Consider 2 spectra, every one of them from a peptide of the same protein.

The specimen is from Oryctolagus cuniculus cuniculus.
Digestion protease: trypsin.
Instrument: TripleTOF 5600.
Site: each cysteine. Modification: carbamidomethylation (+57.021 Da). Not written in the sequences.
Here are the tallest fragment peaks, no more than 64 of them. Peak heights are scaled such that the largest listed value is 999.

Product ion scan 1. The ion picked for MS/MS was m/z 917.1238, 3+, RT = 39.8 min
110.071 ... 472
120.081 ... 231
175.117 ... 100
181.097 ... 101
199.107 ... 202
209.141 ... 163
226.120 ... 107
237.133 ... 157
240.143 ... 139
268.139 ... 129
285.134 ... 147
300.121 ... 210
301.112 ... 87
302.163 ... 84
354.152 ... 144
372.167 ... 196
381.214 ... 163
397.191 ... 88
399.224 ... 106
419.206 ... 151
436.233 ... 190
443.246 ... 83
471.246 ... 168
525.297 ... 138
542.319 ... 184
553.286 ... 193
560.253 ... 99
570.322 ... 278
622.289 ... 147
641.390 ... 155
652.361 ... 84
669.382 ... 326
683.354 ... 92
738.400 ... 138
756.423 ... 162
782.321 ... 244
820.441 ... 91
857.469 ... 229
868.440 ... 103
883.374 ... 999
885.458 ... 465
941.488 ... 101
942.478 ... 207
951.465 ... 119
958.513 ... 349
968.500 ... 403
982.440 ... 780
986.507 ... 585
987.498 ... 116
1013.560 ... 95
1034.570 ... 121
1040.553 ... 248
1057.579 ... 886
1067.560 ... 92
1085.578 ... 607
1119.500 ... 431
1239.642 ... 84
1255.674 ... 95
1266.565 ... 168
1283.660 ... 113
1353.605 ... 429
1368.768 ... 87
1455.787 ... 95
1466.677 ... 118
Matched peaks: y1+ (175.117), y3+ (436.233), y5+ (622.289), y6+ (782.321), y7+ (883.374), y8+ (982.440), y9+ (1119.500), y9++ (560.253), y10+ (1266.565), y11+ (1353.605), y12+ (1466.677), b3+ (471.246), b4+ (570.322), b5+ (669.382), b6+ (756.423), b7+ (885.458), b8+ (986.507), b9+ (1085.578), b11+ (1283.660), y3-NH3+ (419.206), b2-NH3+ (268.139), b4-NH3+ (553.286), b5-NH3+ (652.361), b6-H2O+ (738.400), b7-NH3+ (868.440), b8-H2O+ (968.500), b9-H2O+ (1067.560), a3+ (443.246), a4+ (542.319), a5+ (641.390), a8+ (958.513), a9+ (1057.579), a11+ (1255.674), int(PT-H2O) (181.097), int(PT) (199.107), int(HV-CO) (209.141), int(HV) (237.133), int(FH) (285.134), int(GEN) (301.112), int(SFH) (372.167), int(TVPT) (399.224), int(PTISFH) (683.354), imm. H (110.071), imm. F (120.081)
Putative IDs:
1. RQWVVSETVPTISFHVTCGENFR (confidence 99%)

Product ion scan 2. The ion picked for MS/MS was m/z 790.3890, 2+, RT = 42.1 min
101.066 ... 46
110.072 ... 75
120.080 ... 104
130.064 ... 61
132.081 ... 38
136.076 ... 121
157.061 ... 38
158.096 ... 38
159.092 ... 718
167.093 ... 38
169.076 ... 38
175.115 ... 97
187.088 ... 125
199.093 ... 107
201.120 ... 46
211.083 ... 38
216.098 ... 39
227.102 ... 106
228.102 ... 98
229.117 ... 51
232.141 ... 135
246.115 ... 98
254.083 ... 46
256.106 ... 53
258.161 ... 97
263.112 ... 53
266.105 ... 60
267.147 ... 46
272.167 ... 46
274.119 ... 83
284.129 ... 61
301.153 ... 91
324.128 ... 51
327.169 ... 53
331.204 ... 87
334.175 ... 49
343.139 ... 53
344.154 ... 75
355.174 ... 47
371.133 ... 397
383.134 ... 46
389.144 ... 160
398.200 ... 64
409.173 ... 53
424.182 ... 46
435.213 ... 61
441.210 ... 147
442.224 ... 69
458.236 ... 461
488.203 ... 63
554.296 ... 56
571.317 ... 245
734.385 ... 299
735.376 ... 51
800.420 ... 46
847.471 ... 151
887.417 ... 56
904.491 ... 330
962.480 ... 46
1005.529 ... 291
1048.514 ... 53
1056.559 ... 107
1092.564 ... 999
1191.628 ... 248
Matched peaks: y2+ (232.141), y4+ (458.236), y5+ (571.317), y6+ (734.385), y7+ (847.471), y8+ (904.491), y9+ (1005.529), y10+ (1092.564), y11+ (1191.628), b3+ (389.144), y3-NH3+ (344.154), y4-NH3+ (441.210), y5-NH3+ (554.296), b3-H2O+ (371.133), int(PE) (227.102), int(SW-H2O) (256.106), int(SW) (274.119), int(GLY) (334.175), imm. Y (136.076), imm. W (159.092)
Putative IDs:
1. DSWVSTGLYLPEGR (confidence 99%)

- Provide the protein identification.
  TRPM8 channel-associated factor 3 (LOC100358868, G1SF28).

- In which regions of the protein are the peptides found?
  RQWVVSETVPTISFHVTCGENFR (192-214), DSWVSTGLYLPEGR (533-546).

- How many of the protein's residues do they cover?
  37 of 916 amino acid residues (4%).